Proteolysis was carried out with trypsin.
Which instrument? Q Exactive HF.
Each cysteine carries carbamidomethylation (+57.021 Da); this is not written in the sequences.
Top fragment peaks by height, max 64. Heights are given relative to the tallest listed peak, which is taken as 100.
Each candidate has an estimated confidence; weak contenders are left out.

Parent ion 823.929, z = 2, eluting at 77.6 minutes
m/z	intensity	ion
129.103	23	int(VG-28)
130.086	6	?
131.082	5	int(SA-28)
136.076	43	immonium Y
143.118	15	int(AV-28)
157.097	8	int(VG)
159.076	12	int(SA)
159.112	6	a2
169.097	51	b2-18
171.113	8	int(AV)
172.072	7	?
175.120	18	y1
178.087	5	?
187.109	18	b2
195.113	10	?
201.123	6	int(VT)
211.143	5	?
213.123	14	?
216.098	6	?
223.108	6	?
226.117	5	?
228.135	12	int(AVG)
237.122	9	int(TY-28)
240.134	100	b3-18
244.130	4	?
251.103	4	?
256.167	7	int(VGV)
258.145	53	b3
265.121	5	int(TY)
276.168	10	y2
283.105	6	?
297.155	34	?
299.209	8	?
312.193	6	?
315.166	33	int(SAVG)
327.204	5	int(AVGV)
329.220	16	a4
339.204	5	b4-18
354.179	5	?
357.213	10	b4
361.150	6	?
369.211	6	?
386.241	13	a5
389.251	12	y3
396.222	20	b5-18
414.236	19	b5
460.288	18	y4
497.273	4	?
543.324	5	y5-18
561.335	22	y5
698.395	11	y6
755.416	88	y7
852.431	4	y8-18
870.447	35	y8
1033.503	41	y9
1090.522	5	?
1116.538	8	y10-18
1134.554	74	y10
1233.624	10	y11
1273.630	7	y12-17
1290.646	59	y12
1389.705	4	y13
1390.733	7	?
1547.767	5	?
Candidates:
  VSAVGVTYDGHTALTR [99%]
Calculated mass: 1645.8424 Da; Bond coverage: 14 of 15; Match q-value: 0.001; Neutral mass: 1645.843 Da